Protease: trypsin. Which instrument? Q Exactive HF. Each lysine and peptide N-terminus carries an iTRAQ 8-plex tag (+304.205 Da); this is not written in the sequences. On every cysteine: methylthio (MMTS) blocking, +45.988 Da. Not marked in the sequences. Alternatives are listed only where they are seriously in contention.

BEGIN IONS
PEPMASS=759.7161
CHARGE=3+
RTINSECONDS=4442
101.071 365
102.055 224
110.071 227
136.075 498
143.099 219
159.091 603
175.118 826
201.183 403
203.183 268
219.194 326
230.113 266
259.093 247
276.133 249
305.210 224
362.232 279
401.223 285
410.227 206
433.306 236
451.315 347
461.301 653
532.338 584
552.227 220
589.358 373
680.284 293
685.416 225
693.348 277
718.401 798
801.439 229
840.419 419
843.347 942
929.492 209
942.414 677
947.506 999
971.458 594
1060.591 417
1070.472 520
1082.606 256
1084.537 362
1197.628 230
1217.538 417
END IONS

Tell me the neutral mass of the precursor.
Evaluating 3 × (m/z − 1.00728) gives 2276.126 Da.

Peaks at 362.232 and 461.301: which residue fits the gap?
The separation is 99.069, consistent with valine (V) at residue mass 99.068.

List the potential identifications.
GVAGETQLFQVYQCIDR
Posterior probability: 0.99
Alternative assignments: none

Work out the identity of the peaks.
{"175.12": "y1 +R", "552.23": "y4 +CID", "680.28": "y5 +Q", "843.35": "y6 +Y", "942.41": "y7 +V", "1070.47": "y8 +Q", "1217.54": "y9 +F", "362.23": "b1 +G", "461.30": "b2 +V", "532.34": "b3 +A", "589.36": "b4 +G", "718.40": "b5 +E", "947.51": "b7 +TQ", "1060.59": "b8 +L", "801.44": "b6-H2O", "929.49": "b7-H2O", "433.31": "a2", "230.11": "TQ internal", "276.13": "FQ internal", "101.07": "immonium Q", "102.06": "immonium E", "136.08": "immonium Y", "305.21": "tag ion"}